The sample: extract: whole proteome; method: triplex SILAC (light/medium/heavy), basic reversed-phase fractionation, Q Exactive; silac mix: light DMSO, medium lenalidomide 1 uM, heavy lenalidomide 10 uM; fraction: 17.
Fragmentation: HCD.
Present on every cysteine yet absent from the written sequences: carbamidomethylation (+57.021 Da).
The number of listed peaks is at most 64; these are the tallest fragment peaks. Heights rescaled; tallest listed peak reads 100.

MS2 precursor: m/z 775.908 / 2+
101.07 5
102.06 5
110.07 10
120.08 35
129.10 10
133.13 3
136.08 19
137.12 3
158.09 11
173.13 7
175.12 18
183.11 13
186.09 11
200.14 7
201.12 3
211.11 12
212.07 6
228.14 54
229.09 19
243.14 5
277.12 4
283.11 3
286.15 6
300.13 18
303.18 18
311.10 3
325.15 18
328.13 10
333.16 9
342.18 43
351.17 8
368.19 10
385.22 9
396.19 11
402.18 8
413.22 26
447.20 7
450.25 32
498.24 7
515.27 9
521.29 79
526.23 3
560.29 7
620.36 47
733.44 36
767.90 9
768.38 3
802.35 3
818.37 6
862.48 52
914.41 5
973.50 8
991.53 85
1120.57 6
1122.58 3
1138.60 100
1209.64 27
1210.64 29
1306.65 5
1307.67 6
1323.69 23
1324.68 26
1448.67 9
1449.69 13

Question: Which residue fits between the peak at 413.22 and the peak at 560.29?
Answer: Spacing 147.07 -> phenylalanine (F), residue mass 147.07.

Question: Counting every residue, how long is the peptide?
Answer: 13 residues in total.

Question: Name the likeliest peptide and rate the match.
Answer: LNNAFEELVAFQR [99%]

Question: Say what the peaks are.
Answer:
1138.60,y9
991.53,y8
521.29,y4
228.14,b2
862.48,y7
620.36,y5
342.18,b3
733.44,y6
120.08,F immonium
450.25,y3
1210.64,y10 iso1
1209.64,y10
413.22,b4
1324.68,y11 iso1
1323.69,y11
229.09,internal NN
300.13,internal NNA
175.12,y1
303.18,y2
325.15,b3-17
211.11,b2-17
158.09,y1-17
396.19,b4-17
186.09,internal NA
385.22,a4
333.16,internal NAF
200.14,a2
560.29,b5
447.20,internal NNAF
286.15,y2-17
818.37,b7
101.07,Q immonium
243.14,internal EL
1306.65,y11-17
102.06,E immonium
277.12,internal FE

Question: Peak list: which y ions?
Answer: y1, y2, y3, y4, y5, y6, y7, y8, y9, y10 and y11.

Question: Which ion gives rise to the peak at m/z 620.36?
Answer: At m/z 620.36 the ion is y5, which denotes the last 5 residues (VAFQR), charge 1+.